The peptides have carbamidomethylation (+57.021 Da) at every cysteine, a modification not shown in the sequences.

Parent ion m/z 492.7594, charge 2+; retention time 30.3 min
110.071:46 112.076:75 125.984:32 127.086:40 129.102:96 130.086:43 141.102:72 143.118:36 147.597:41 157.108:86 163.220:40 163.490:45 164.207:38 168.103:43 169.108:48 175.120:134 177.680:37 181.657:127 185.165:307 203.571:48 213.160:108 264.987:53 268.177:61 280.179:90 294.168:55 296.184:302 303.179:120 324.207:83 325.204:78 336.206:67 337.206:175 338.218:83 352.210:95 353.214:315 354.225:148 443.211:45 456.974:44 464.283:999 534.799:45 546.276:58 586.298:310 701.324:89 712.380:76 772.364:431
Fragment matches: [(157.11, "y1-18"), (175.12, "y1"), (185.17, "a2"), (213.16, "b2"), (303.18, "y2"), (586.30, "y5"), (701.32, "y6"), (772.36, "y7")]
Leading candidate: LVADGPEQR
Confidence: confident
Could also be: none close
Mods: none
Molecular formula: C41H69N13O15
Monoisotopic mass: 983.5036 Da
Error: +0.6 ppm
Matched intensity: 30%
Bond coverage: 5 of 8
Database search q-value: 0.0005
Taxon: Mycobacterium tuberculosis
Precursor neutral mass: 983.504 Da
Order taken from the database: L1-V2, G5-E7

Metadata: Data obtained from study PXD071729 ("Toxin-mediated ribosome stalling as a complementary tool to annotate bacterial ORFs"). Source organism: Mycobacterium tuberculosis H37Rv. The enzyme used for digestion was trypsin. What were the spectra measured on? Orbitrap Eclipse.